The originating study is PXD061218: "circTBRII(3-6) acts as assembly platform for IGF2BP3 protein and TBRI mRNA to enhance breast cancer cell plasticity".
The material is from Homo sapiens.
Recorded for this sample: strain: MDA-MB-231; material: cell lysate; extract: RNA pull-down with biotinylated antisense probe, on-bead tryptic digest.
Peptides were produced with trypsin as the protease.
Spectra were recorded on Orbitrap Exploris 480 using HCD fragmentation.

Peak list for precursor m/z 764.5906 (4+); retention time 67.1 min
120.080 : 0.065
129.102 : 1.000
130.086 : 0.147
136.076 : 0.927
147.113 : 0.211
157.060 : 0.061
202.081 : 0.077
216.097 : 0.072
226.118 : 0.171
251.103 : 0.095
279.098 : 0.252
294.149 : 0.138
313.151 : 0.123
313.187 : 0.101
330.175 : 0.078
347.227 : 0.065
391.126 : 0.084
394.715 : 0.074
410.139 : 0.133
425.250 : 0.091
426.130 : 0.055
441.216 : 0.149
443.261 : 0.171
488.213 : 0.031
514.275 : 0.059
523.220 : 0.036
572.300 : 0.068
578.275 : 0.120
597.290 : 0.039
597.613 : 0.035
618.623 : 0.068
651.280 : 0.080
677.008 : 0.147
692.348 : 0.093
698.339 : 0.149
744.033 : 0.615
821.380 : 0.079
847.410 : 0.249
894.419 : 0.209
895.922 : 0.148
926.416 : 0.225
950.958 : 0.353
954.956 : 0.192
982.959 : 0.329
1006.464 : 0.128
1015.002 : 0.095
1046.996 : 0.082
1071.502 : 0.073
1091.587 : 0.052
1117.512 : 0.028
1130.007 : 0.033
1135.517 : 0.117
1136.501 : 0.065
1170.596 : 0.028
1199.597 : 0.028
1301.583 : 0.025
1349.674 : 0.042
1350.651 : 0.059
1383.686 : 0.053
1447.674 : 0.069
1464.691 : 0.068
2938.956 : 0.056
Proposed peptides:
1. YDMLQM[Oxidation]DYATNTQDEEETKKEESLK | fairly high, 90%
Calculated mass: 3054.3322 Da
Intensity explained: 47%
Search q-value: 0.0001
Taxon: Homo sapiens
Order not shown by the fragments: Y1-D2, M6-A9, T10-N11, T12-Q13, E17-E22, S23-L24
Identified fragments:
147.11: y(1)
347.23: y(3)
1091.59: y(9)
1349.67: y(11)
1464.69: y(12)
847.41: y(14)^2+
954.96: y(16)^2+
926.42: y(23)^3+
279.10: b(2)
410.14: b(3)
523.22: b(4)
651.28: b(5)
129.10: y(1)-18
130.09: y(1)-17
1447.67: y(12)-17
895.92: y(15)-17^2+
251.10: a(2)
391.13: int. QM[Oxidation]D
426.13: int. M[Oxidation]DY
488.21: int. DMLQ
136.08: immonium Y